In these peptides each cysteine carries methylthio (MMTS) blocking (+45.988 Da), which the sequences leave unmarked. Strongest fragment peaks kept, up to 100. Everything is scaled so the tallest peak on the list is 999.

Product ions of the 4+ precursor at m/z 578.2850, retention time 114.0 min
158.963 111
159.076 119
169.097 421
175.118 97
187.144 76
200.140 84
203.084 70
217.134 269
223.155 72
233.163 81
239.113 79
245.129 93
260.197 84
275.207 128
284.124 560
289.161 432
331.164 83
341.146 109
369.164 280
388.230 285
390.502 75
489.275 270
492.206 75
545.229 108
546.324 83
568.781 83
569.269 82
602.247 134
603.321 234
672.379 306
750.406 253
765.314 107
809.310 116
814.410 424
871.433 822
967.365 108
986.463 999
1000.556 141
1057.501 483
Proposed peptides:
#1 SADRN(+0.98)GYSDPFVHIFVNDKK | 85%
PTMs: deamidation on N5 | Chemical formula: C103H152N28O33 | Calculated monoisotopic mass: 2309.1077 Da | Precursor mass error: +1.4 ppm | Bonds covered: 8 of 19 | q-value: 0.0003 | Order not fixed by the main ion series: S1-A2, D3-N5, S8-D9, P10-V12, H13-I14, F15-D18
What each peak is: 275.207 y2 +KK, 750.406 y6, 1000.556 y8 +HI, 672.379 y11^2 +PFV, 159.076 b2 +SA, 545.229 b5 +DRN(+0.98), 602.247 b6 +G, 765.314 b7 +Y, 967.365 b9 +SD

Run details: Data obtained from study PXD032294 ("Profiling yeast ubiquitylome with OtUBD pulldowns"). In terms of species, the sample is from Saccharomyces cerevisiae. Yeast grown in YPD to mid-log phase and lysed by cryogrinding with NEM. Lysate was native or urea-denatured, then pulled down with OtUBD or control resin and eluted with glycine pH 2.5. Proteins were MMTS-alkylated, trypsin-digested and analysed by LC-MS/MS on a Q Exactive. The sample: material: whole cell lysate, affinity pulldown eluate; medium: YPD; time: mid-exponential phase. For digestion, trypsin was used. Spectra were acquired on Q Exactive.